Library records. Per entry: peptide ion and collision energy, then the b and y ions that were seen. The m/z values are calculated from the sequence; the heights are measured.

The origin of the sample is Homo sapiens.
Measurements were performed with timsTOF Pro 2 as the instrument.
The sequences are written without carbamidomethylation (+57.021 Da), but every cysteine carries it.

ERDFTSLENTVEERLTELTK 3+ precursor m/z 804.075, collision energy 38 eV
361.245 <1.000> = y3+,
490.287 <0.562> = y4+,
559.806 <0.686> = y9++,
716.886 <0.409> = y12++,
736.326 <0.981> = b6+,
837.949 <0.876> = y14++,
849.410 <0.476> = b7+,
978.453 <0.724> = b8+,
989.563 <0.543> = y8+,
1005.523 <0.533> = y17++,
1025.490 <0.628> = b17++,
1082.032 <0.791> = b18++,
1118.605 <0.428> = y9+,
1132.556 <0.552> = b19++

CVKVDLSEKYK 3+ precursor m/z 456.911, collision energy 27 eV
487.270 <0.422> = b4+,
555.314 <1.000> = y9++,
602.297 <0.284> = b5+,
654.346 <0.471> = y5+,
767.430 <0.108> = y6+,
802.413 <0.529> = b7+

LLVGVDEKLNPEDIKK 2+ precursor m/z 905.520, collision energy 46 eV
227.175 <0.887> = b2+,
275.208 <0.632> = y2+,
388.292 <1.000> = y3+,
482.334 <0.576> = b5+,
597.361 <0.576> = b6+,
726.403 <0.189> = b7+,
729.414 <0.415> = y6+,
843.457 <0.604> = y7+,
854.498 <0.396> = b8+,
956.541 <0.453> = y8+,
967.582 <0.585> = b9+,
1081.625 <0.764> = b10+,
1084.636 <0.208> = y9+,
1213.679 <0.396> = y10+,
1328.706 <0.500> = y11+,
1422.747 <0.528> = b13+,
1484.796 <0.528> = y13+,
1535.832 <0.792> = b14+

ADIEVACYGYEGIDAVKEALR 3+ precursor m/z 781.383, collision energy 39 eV
300.155 <0.396> = b3+,
359.240 <0.634> = y3+,
429.198 <0.165> = b4+,
451.259 <0.659> = y8++,
488.283 <0.640> = y4+,
528.266 <0.256> = b5+,
536.311 <0.342> = y10++,
599.304 <0.415> = b6+,
600.833 <0.281> = y11++,
616.378 <0.652> = y5+,
682.364 <0.451> = y12++,
710.875 <0.750> = y13++,
715.446 <0.854> = y6+,
759.334 <0.207> = b7+,
786.483 <0.262> = y7+,
792.407 <0.720> = y14++,
872.422 <0.909> = y15++,
901.510 <0.482> = y8+,
907.941 <0.921> = y16++,
922.398 <0.348> = b8+,
957.475 <0.354> = y17++,
1021.996 <0.439> = y18++,
1071.616 <1.000> = y10+,
1078.538 <0.408> = y19++,
1200.658 <0.116> = y11+,
1271.525 <0.445> = b11+,
1363.722 <0.116> = y12+,
1420.743 <0.299> = y13+

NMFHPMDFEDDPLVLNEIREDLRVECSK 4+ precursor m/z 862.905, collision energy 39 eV
246.091 <0.605> = b2+,
393.159 <0.684> = b3+,
446.239 <0.658> = y7++,
530.218 <0.665> = b4+,
627.271 <0.474> = b5+,
738.782 <0.625> = b12++,
767.388 <0.540> = y12++,
824.410 <1.000> = y13++,
873.338 <0.441> = b7+,
880.952 <0.395> = y14++,
930.486 <0.506> = y15++,
987.028 <0.974> = y16++,
1020.407 <0.619> = b8+,
1035.554 <0.362> = y17++,
1149.449 <0.329> = b9+,
1150.581 <0.382> = y19++,
1279.570 <0.546> = b21++,
1346.150 <0.388> = y22++,
1379.503 <0.151> = b11+,
1411.670 <0.335> = y23++